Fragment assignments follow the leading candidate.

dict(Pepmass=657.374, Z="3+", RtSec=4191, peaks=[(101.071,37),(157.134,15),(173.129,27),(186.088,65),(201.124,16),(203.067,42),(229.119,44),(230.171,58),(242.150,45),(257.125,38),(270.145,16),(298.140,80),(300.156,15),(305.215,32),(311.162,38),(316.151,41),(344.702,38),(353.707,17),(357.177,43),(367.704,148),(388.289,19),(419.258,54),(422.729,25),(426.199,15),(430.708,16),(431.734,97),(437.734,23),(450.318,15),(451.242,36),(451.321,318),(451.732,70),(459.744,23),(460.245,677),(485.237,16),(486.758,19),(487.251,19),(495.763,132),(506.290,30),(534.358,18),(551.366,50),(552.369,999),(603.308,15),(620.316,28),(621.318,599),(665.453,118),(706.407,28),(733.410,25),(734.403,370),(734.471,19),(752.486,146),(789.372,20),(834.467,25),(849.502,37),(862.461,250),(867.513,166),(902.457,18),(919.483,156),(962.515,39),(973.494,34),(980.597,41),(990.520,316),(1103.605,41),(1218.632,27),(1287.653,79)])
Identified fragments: Q immonium (101.071), internal SI-CO (173.129), internal QG (186.088), internal SI (201.124), internal SD (203.067), internal DI (229.119), internal IQ (242.150), internal QGA (257.125), internal SDI-H2O (298.140), internal ALD (300.156), cleaved tag (305.215), internal SDI (316.151), internal DIQ (357.177), b1 (419.258), y1 (451.321), b2 (506.290), y2-H2O (534.358), y2 (552.369), b3-H2O (603.308), b3 (621.318), y3 (665.453), a4 (706.407), b4 (734.403), y4-H2O (734.471), y4 (752.486), a5 (834.467), y5-H2O (849.502), b5 (862.461), y5 (867.513), b6-NH3 (902.457), b6 (919.483), b7-NH3 (973.494), y6 (980.597), b7 (990.520), b8 (1103.605), b9 (1218.632), b10-H2O (1287.653)
Interpretation: (tmtpro)-NSDIQGALDSITK(tmtpro)
Assignment confidence: firm, 99%
Could also be: none in contention
Modified residues: a TMTpro tag on the N-terminus and a TMTpro tag on K13
Monoisotopic mass: 1969.0977 Da
Backbone bonds with an ion: 12 of 12
From protein: Laminin subunit beta-1 (Lamb1, P02469)
Position in protein: 1311-1323
Organism: Mus musculus
Observed mass: 1969.100 Da

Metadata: The material is from Mus musculus. Sample details: material: heart. The protein sample was treated with trypsin for digestion. Note that the data were acquired on Orbitrap Fusion Lumos with HCD fragmentation.